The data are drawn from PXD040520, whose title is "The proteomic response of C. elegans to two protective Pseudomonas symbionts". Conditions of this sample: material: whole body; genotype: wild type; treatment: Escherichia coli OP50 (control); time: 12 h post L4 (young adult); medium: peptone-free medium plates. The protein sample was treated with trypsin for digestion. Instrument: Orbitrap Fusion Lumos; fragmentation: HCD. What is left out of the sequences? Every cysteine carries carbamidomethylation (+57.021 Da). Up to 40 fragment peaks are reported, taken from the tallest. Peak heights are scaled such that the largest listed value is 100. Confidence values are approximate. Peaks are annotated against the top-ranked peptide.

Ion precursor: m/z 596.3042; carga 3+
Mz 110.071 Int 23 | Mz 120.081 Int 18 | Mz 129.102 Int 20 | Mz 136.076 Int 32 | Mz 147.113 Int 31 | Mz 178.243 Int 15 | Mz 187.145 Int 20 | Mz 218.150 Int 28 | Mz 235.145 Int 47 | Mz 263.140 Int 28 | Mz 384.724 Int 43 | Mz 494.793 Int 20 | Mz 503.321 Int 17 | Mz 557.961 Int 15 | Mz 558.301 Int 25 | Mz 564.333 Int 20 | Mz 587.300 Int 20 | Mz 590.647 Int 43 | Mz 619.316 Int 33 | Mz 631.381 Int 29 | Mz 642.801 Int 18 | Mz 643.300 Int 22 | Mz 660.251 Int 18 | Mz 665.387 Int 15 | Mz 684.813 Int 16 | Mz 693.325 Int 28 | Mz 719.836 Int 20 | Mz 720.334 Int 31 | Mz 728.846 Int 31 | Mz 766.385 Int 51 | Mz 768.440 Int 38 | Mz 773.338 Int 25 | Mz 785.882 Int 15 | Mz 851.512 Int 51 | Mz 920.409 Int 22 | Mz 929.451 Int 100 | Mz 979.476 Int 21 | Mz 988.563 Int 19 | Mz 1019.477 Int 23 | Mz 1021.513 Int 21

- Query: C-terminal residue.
  K, lysine.

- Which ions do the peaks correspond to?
  110.07  imm. H
120.08  imm. F
129.10  y1-H2O+
147.11  y1+
218.15  y2+
384.72  y7++
503.32  y5+
557.96  y15+++
558.30  y15+++ 13C
564.33  y10++
631.38  y6+
642.80  b11++
643.30  b11++ 13C
660.25  b6+
684.81  b12-NH3++
693.33  b12++
719.84  b13-H2O++
720.33  b13-NH3++
728.85  b13++
768.44  y7+
773.34  b7+
920.41  b8+
1019.48  b9+

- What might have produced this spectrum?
  N(deam)DGEKDIFVHQTAIAK - confident